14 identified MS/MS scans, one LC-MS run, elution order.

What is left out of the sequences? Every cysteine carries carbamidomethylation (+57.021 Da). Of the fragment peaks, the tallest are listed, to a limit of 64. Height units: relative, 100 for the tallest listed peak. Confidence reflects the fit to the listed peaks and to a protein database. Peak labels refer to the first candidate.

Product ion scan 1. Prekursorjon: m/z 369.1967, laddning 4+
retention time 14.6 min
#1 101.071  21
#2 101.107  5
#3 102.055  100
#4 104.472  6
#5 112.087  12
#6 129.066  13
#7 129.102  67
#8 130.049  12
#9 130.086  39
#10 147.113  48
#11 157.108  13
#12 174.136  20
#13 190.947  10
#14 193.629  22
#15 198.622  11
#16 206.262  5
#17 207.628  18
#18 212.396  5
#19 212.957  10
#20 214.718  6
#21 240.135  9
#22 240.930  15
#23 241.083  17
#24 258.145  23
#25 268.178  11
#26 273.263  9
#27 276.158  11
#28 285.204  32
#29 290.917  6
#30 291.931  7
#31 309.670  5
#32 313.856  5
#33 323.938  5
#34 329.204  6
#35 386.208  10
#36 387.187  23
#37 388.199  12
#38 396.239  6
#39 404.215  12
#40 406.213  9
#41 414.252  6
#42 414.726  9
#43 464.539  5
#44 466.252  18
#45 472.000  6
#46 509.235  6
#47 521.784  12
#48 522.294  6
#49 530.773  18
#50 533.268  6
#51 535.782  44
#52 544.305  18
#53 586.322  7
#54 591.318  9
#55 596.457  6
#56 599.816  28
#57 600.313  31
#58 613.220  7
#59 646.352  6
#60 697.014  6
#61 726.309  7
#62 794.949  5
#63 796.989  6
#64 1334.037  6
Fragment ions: 101.071 -> immonium Q | 101.107 -> immonium K | 102.055 -> immonium E | 112.087 -> immonium R-NH3 | 129.102 -> y1-H2O | 130.086 -> y1-NH3 | 147.113 -> y1 | 198.622 -> b3-H2O^2 | 207.628 -> b3^2 | 258.145 -> y2-H2O | 268.178 -> b2-NH3 | 276.158 -> y2 | 285.204 -> b2 | 386.208 -> y3-H2O | 387.187 -> y3-NH3 | 396.239 -> b3-H2O | 404.215 -> y3 | 406.213 -> b6-NH3^2 | 414.252 -> b3 | 414.726 -> b6^2 | 466.252 -> y7^2 | 530.773 -> y8^2 | 533.268 -> y4 | 535.782 -> b8^2 | 599.816 -> b9^2 | 600.313 -> b9^2 13C | 646.352 -> y5
Best match: RKEEERLEQEK, probability 0.99
Modifications: none; Matched intensity: 65%; Protein's organism: Homo sapiens

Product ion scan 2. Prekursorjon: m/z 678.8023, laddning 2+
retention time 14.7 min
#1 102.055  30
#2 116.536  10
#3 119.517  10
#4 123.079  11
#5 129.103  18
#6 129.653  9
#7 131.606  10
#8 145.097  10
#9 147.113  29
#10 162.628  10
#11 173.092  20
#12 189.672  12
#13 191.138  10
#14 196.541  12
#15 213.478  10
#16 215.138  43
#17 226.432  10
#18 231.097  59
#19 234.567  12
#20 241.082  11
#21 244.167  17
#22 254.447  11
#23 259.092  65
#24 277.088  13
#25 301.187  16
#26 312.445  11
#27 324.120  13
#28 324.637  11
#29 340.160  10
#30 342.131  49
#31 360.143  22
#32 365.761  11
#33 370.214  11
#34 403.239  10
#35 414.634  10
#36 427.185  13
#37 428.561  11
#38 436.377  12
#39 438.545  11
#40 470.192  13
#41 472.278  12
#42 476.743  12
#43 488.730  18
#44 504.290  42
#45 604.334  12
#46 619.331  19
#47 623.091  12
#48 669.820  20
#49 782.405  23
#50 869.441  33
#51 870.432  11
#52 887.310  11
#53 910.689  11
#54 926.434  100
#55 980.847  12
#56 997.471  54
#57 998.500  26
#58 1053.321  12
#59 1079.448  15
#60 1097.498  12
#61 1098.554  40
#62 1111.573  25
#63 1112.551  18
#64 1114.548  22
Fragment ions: 102.055 -> a1 | 129.103 -> y1-H2O | 147.113 -> y1 | 231.097 -> a2 | 241.082 -> b2-H2O | 259.092 -> b2 | 342.131 -> b3-H2O | 360.143 -> b3 | 470.192 -> b5-H2O | 504.290 -> y4 | 926.434 -> y8 | 997.471 -> y9
Best match: EETAGSYDSRNK, probability 0.90
Modifications: none; Matched intensity: 39%; Protein's organism: Homo sapiens

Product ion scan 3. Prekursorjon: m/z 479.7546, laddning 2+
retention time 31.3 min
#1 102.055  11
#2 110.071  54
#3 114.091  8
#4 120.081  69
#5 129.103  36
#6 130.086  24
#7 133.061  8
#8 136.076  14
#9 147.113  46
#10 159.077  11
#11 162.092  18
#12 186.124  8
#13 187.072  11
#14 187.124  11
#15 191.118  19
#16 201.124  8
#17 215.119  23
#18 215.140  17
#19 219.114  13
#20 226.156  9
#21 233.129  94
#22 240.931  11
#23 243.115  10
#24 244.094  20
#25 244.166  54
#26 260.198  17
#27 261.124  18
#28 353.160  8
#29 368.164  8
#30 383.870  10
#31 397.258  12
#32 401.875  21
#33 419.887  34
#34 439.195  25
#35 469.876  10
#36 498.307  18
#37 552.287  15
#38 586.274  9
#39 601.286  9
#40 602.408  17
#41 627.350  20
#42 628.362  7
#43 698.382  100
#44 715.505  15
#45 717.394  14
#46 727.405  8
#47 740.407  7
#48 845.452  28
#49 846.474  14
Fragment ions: 102.055 -> immonium E | 110.071 -> immonium H | 120.081 -> immonium F | 129.103 -> y1-H2O | 130.086 -> y1-NH3 | 147.113 -> y1 | 191.118 -> internal-FA-CO | 219.114 -> internal-FA | 233.129 -> a2 | 243.115 -> b2-H2O | 260.198 -> y2 | 261.124 -> b2 | 397.258 -> y3 | 439.195 -> internal-AETH | 498.307 -> y4 | 627.350 -> y5 | 698.382 -> y6 | 845.452 -> y7
Best match: (+42.01)-AFAETHIK, probability 0.99
Modifications: acetylation on the N-terminus; Matched intensity: 59%; Protein's organism: Homo sapiens

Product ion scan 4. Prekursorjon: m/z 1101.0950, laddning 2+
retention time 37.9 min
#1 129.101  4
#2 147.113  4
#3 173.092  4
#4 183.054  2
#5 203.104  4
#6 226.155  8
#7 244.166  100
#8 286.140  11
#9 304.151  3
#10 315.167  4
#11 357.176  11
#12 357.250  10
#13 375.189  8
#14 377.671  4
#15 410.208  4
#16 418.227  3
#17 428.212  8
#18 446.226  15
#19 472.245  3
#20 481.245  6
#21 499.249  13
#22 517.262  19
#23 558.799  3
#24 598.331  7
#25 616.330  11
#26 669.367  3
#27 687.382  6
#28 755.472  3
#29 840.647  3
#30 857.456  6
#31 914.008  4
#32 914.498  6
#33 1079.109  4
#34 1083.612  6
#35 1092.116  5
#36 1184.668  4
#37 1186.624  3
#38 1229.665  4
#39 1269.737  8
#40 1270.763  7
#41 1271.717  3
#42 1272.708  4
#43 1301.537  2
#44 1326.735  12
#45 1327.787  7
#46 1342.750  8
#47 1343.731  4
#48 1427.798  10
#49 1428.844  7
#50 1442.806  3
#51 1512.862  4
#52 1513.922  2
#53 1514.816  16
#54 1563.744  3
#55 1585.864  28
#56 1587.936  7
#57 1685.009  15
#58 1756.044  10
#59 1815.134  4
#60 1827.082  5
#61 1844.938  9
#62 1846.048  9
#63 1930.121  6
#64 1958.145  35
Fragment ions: 129.101 -> y1-H2O | 147.113 -> y1 | 173.092 -> internal-TA | 203.104 -> b2 | 226.155 -> y2-H2O | 244.166 -> y2 | 286.140 -> b3-H2O | 304.151 -> b3 | 315.167 -> internal-TAAA | 357.176 -> b4-H2O | 357.250 -> y3 | 375.189 -> b4 | 418.227 -> a5 | 428.212 -> b5-H2O | 446.226 -> b5 | 499.249 -> b6-H2O | 517.262 -> b6 | 598.331 -> b7-H2O | 616.330 -> b7 | 669.367 -> b8-H2O | 755.472 -> y7 | 914.008 -> y19^2 | 1269.737 -> y12 | 1326.735 -> y13 | 1427.798 -> y14 | 1514.816 -> y15 | 1585.864 -> y16 | 1844.938 -> b20
Best match: TTTAAAVASTGPSSRSPSTLLPK, probability 0.99
Modifications: none; Matched intensity: 62%; Protein's organism: Homo sapiens

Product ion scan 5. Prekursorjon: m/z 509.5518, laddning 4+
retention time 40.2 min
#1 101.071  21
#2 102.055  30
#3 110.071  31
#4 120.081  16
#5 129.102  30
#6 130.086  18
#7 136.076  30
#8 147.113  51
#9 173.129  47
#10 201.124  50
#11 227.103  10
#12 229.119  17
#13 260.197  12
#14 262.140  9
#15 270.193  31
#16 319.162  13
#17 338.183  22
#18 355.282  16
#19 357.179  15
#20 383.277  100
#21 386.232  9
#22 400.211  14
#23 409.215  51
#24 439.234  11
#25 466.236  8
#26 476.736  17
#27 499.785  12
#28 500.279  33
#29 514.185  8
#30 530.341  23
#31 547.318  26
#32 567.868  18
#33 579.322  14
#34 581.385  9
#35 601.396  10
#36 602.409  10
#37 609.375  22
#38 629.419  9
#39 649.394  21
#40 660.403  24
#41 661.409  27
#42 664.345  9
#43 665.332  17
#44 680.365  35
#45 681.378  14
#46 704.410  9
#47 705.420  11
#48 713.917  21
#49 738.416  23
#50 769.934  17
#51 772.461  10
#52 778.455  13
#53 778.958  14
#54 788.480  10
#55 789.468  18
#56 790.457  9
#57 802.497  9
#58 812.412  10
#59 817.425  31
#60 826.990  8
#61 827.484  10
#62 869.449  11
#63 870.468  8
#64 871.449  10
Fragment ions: 102.055 -> immonium E | 110.071 -> immonium H | 129.102 -> y1-H2O | 130.086 -> y1-NH3 | 136.076 -> immonium Y | 147.113 -> y1 | 270.193 -> b2 | 355.282 -> a3 | 383.277 -> b3 | 530.341 -> y4 | 567.868 -> y9^2 | 609.375 -> b5 | 649.394 -> y10^2 | 713.917 -> y11^2 | 738.416 -> b6 | 769.934 -> y12-NH3^2
Best match: RLLPEEYHRVLVNIRK, probability 0.99
Modifications: none; Matched intensity: 38%; Protein's organism: Homo sapiens

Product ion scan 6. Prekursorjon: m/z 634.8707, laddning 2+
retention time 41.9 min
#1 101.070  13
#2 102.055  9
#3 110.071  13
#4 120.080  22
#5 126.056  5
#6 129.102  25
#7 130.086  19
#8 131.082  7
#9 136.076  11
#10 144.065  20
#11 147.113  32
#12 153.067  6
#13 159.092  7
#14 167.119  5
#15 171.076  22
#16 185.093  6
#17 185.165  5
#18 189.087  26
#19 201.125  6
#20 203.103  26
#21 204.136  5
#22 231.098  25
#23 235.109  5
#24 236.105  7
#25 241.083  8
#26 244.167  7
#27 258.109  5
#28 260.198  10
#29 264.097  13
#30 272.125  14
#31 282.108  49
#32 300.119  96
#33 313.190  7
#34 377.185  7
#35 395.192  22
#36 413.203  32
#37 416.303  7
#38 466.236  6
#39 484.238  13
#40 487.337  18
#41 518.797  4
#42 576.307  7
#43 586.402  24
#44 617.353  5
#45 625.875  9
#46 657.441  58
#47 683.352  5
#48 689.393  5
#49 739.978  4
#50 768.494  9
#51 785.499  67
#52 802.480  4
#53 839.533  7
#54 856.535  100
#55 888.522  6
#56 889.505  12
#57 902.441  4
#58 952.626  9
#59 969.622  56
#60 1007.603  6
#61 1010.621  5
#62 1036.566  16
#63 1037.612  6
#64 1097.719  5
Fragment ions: 101.070 -> immonium Q | 102.055 -> immonium E | 129.102 -> y1-H2O | 130.086 -> y1-NH3 | 144.065 -> a1 | 147.113 -> y1 | 260.198 -> y2 | 272.125 -> a2 | 282.108 -> b2-H2O | 300.119 -> b2 | 313.190 -> internal-QLA | 395.192 -> b3-H2O | 413.203 -> b3 | 416.303 -> y3 | 466.236 -> b4-H2O | 484.238 -> b4 | 487.337 -> y4 | 586.402 -> y5 | 657.441 -> y6 | 785.499 -> y7 | 856.535 -> y8 | 969.622 -> y9
Best match: (+42.01)-EQLAQAVARIK, probability 0.99
Modifications: acetylation on the N-terminus; Matched intensity: 65%; Protein's organism: Homo sapiens

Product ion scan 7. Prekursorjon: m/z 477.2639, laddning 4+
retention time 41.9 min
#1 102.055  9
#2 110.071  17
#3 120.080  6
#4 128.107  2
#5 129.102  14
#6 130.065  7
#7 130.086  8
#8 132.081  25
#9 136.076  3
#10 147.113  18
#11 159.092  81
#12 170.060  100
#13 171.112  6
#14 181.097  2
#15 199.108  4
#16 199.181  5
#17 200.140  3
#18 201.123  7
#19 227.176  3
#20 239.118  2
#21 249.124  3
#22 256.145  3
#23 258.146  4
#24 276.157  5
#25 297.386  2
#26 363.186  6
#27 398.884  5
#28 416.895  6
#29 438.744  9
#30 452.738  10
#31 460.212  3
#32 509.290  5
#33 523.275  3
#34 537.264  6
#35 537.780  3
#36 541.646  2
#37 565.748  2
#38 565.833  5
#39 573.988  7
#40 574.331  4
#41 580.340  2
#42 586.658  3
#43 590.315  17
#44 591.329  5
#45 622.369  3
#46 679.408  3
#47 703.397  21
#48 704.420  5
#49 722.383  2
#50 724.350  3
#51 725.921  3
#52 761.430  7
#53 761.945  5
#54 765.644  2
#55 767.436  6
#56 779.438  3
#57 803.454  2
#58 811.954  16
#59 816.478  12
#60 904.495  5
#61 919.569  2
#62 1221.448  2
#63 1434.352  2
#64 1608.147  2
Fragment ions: 102.055 -> immonium E | 110.071 -> immonium H | 129.102 -> y1-H2O | 130.086 -> y1-NH3 | 147.113 -> y1 | 159.092 -> immonium W | 171.112 -> internal-AV | 181.097 -> internal-PT-H2O | 199.108 -> internal-PT | 199.181 -> internal-LL-CO | 227.176 -> internal-LL | 239.118 -> y4^2 | 256.145 -> a2 | 258.146 -> y2-H2O | 276.157 -> y2 | 363.186 -> y3 | 460.212 -> y4-NH3 | 537.264 -> b10-NH3^2 | 541.646 -> y15^3 | 573.988 -> y16^3 | 590.315 -> y5 | 703.397 -> y6 | 725.921 -> y13^2 | 761.430 -> y14^2 | 803.454 -> y15-NH3^2 | 811.954 -> y15^2 | 816.478 -> y7
Best match: WPTAVRANGHLLLNSEK, probability 0.99
Modifications: none; Matched intensity: 52%; Protein's organism: Homo sapiens

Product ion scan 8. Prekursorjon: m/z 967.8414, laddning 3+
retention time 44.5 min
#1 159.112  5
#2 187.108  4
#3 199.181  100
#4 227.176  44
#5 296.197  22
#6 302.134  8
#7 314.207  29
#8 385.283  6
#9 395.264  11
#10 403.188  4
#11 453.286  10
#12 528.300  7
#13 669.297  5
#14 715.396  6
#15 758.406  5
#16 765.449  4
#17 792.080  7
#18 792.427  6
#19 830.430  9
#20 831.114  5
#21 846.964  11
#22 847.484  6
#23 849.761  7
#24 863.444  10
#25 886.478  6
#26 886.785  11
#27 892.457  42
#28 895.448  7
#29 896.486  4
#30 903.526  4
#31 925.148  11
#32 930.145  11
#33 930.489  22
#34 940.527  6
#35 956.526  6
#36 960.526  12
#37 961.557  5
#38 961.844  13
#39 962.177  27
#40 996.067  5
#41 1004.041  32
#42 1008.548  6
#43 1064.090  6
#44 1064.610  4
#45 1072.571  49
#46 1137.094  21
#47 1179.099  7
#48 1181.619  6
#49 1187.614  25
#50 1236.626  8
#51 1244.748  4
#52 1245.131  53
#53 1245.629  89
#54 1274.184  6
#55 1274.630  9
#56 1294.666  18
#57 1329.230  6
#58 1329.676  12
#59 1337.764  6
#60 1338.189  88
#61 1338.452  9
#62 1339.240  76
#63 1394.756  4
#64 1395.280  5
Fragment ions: 159.112 -> internal-SV-CO | 187.108 -> internal-SV | 199.181 -> a2 | 227.176 -> b2 | 296.197 -> b3-H2O | 302.134 -> internal-SVD | 314.207 -> b3 | 395.264 -> b4-H2O | 453.286 -> y7^2 | 528.300 -> b5 | 846.964 -> y14^2 | 863.444 -> y22^3 | 892.457 -> y23^3 | 895.448 -> b8 | 930.145 -> y24^3 | 960.526 -> y16^2 | 961.844 -> parent-H2O^3 | 962.177 -> parent-NH3^3 | 1004.041 -> y17^2 | 1072.571 -> y18^2 | 1137.094 -> y19^2 | 1179.099 -> y20-NH3^2 | 1187.614 -> y20^2 | 1236.626 -> y21-NH3^2 | 1245.131 -> y21^2 | 1245.629 -> y21^2 13C | 1294.666 -> y22^2 | 1329.676 -> y23-NH3^2 | 1338.189 -> y23^2
Best match: LISVDTEHSNIYLQNGPDRIGRLYK, probability 0.90
Modifications: none; Matched intensity: 72%; Protein's organism: Homo sapiens

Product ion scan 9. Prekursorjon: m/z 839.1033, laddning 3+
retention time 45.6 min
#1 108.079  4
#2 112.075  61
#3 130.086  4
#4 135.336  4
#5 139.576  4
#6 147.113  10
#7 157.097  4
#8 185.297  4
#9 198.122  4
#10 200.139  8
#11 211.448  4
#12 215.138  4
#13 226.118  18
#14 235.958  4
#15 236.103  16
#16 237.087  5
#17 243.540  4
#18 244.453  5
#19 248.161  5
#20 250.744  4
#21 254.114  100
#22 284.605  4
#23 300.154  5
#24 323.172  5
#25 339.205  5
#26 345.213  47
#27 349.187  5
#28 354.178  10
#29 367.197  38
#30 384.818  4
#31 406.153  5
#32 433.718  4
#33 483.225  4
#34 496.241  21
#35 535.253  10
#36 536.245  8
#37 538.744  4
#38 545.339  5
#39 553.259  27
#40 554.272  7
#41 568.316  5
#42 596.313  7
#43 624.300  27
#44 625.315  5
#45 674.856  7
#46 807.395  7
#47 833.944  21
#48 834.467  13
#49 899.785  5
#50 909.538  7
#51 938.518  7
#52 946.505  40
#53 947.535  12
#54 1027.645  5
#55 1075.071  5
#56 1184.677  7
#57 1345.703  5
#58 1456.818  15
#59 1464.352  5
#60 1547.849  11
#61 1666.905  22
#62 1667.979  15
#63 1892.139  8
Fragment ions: 112.075 -> a1 | 130.086 -> y1-NH3 | 147.113 -> y1 | 226.118 -> a2 | 236.103 -> b2-H2O | 237.087 -> b2-NH3 | 248.161 -> y2 | 254.114 -> b2 | 300.154 -> internal-IEG | 323.172 -> internal-PGAP | 339.205 -> a3 | 345.213 -> y3 | 349.187 -> b3-H2O | 367.197 -> b3 | 496.241 -> b4 | 535.253 -> b5-H2O | 553.259 -> b5 | 624.300 -> b6 | 833.944 -> y15^2 | 946.505 -> y18^2 | 1075.071 -> y21^2 | 1666.905 -> y15
Best match: (+42.01)-PNIEGAPGAPIGNTFQHVQSLPTK, probability 0.90
Modifications: acetylation on the N-terminus; Matched intensity: 66%; Protein's organism: Homo sapiens

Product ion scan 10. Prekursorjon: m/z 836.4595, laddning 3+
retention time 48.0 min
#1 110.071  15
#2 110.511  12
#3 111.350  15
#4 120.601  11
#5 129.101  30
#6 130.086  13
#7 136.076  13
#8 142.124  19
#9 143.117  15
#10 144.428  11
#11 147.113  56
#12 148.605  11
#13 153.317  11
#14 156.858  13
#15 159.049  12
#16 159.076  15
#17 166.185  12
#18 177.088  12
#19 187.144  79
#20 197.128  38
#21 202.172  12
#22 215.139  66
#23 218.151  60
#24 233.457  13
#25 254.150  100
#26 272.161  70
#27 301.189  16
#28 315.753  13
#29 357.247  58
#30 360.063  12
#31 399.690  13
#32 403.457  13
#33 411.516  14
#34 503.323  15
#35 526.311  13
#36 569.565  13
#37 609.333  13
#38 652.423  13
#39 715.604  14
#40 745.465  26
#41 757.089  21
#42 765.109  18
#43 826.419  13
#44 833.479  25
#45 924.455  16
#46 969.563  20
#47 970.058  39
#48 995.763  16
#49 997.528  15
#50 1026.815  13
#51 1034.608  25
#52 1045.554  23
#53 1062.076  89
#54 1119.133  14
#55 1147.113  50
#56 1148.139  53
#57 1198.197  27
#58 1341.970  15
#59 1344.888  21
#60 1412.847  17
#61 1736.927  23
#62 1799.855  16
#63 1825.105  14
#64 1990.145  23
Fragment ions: 110.071 -> immonium H | 129.101 -> y1-H2O | 130.086 -> y1-NH3 | 147.113 -> y1 | 159.076 -> internal-TG | 187.144 -> a2 | 197.128 -> b2-H2O | 215.139 -> b2 | 218.151 -> y2 | 254.150 -> b3-H2O | 272.161 -> b3 | 503.323 -> y5 | 833.479 -> y15^2 | 1062.076 -> y20^2 | 1147.113 -> y22^2
Best match: LTGLGQSNAALREHNSILETALAK, probability 0.90
Modifications: none; Matched intensity: 45%; Protein's organism: Homo sapiens

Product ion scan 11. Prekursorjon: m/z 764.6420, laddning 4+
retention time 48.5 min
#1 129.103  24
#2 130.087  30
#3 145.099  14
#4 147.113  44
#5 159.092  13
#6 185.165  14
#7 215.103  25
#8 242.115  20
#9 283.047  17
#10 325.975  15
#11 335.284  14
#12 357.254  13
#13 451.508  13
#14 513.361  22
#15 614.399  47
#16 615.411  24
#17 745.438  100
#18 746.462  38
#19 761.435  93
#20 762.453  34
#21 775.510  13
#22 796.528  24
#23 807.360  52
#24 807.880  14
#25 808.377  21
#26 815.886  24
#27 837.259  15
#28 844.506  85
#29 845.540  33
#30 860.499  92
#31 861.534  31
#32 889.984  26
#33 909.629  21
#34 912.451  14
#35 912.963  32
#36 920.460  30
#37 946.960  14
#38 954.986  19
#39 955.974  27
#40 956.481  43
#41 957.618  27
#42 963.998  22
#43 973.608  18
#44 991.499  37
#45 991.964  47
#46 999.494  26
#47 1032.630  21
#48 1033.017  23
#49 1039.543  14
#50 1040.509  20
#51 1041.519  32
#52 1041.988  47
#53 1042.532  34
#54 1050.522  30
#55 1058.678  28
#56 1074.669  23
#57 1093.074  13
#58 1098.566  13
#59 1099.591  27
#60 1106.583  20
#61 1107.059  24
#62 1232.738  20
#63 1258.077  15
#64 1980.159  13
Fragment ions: 129.103 -> y1-H2O | 130.087 -> y1-NH3 | 147.113 -> y1 | 357.254 -> y3 | 614.399 -> y5 | 761.435 -> y6 | 807.360 -> b14^2 | 860.499 -> y7 | 1041.988 -> b19^2
Best match: SGNEGREFYMRQTGPISATLVM(+15.99)TRPIK, probability 0.90
Modifications: oxidation on M22; Matched intensity: 24%; Protein's organism: Homo sapiens

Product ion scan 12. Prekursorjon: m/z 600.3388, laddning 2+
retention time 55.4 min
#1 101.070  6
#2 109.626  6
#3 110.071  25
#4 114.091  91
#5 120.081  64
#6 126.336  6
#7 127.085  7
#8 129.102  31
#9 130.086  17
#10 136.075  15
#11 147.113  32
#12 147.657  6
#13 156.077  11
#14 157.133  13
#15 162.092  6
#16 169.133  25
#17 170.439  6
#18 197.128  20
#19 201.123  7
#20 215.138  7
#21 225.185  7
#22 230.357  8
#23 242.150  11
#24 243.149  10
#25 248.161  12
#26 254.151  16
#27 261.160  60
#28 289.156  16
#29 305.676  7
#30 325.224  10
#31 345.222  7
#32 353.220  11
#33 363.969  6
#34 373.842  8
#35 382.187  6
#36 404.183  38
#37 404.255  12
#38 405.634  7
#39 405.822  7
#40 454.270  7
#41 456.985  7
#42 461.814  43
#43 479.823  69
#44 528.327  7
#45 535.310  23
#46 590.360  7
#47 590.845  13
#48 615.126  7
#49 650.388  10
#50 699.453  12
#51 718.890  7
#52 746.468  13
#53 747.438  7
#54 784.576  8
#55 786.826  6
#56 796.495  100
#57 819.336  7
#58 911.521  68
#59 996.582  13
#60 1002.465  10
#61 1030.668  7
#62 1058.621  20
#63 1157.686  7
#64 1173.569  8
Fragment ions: 114.091 -> a1 | 120.081 -> immonium F | 129.102 -> y1-H2O | 130.086 -> y1-NH3 | 147.113 -> y1 | 169.133 -> internal-PV-CO | 197.128 -> internal-PV | 201.123 -> internal-VT | 248.161 -> y2 | 254.151 -> internal-PVG | 261.160 -> a2 | 289.156 -> b2 | 353.220 -> internal-VPVG | 404.183 -> b3 | 404.255 -> y4 | 454.270 -> internal-PVGVT | 796.495 -> y8 | 911.521 -> y9
Best match: (+42.01)-VFDPVPVGVTK, probability 0.99
Modifications: acetylation on the N-terminus; Matched intensity: 55%; Protein's organism: Homo sapiens

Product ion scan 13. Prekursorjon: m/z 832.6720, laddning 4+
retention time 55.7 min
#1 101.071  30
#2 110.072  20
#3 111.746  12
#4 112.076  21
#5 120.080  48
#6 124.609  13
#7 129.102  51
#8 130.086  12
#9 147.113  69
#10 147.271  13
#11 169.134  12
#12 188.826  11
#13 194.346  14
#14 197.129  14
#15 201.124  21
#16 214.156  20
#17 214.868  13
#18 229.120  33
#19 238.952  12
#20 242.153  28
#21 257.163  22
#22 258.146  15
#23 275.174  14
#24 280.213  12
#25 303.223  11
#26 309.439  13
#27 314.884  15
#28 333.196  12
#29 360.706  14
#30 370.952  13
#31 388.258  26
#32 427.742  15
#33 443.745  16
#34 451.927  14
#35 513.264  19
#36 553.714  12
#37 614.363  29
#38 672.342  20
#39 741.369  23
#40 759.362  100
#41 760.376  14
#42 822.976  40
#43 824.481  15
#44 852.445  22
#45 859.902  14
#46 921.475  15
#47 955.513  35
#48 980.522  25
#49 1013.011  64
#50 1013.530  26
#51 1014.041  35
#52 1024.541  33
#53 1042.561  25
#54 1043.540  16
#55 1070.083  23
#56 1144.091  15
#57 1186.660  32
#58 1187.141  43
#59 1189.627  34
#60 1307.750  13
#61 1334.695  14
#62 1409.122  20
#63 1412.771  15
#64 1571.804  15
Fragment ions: 101.071 -> immonium Q | 110.072 -> immonium H | 120.080 -> immonium F | 129.102 -> y1-H2O | 130.086 -> y1-NH3 | 147.113 -> y1 | 257.163 -> y2-H2O | 258.146 -> y2-NH3 | 275.174 -> y2 | 388.258 -> y3 | 614.363 -> y5 | 672.342 -> b6 | 741.369 -> b7-H2O | 759.362 -> b7 | 1013.011 -> y17^2 | 1571.804 -> y13-H2O
Best match: SREAIDSPVSFLALHNQIRNMDSMPELQK via the M+1 peak, probability 0.90
Modifications: none; Matched intensity: 38%; Protein's organism: Homo sapiens

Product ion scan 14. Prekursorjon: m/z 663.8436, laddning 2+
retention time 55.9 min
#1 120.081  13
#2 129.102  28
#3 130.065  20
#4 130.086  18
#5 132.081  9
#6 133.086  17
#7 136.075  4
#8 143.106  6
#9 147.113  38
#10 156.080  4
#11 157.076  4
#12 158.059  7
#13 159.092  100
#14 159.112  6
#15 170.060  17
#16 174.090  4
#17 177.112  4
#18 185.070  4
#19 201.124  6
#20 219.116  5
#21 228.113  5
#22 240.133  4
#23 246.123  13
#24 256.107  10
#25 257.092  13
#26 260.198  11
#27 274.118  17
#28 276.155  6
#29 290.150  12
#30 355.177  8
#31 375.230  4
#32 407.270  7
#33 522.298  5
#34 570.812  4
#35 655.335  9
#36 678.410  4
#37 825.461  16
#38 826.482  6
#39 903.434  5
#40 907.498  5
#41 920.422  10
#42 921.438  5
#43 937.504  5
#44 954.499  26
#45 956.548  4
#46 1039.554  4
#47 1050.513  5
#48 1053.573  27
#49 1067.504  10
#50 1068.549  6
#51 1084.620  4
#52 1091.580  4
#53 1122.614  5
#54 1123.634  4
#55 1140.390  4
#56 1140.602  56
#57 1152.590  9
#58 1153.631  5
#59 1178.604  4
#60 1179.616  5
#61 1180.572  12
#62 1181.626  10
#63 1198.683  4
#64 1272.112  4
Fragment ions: 120.081 -> immonium F | 129.102 -> y1-H2O | 130.086 -> y1-NH3 | 147.113 -> y1 | 159.092 -> immonium W | 246.123 -> a2 | 256.107 -> b2-H2O | 260.198 -> y2 | 274.118 -> b2 | 355.177 -> b3-H2O | 407.270 -> y3 | 522.298 -> y4 | 570.812 -> y9^2 | 655.335 -> parent-NH3^2 | 825.461 -> y6 | 920.422 -> b7 | 954.499 -> y7 | 1053.573 -> y8 | 1067.504 -> b8 | 1122.614 -> y9-H2O | 1140.602 -> y9 | 1152.590 -> a9 | 1180.572 -> b9
Best match: WSVEFRDFLK, probability 0.99
Modifications: none; Matched intensity: 64%; Protein's organism: Homo sapiens

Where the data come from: The origin of the sample is Homo sapiens. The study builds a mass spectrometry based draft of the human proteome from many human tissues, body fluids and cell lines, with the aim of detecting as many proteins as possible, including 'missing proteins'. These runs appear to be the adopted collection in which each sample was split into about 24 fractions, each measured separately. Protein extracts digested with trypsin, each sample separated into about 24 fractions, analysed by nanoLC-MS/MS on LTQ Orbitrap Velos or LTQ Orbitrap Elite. Protease used: trypsin. The peptide ions were fragmented by HCD.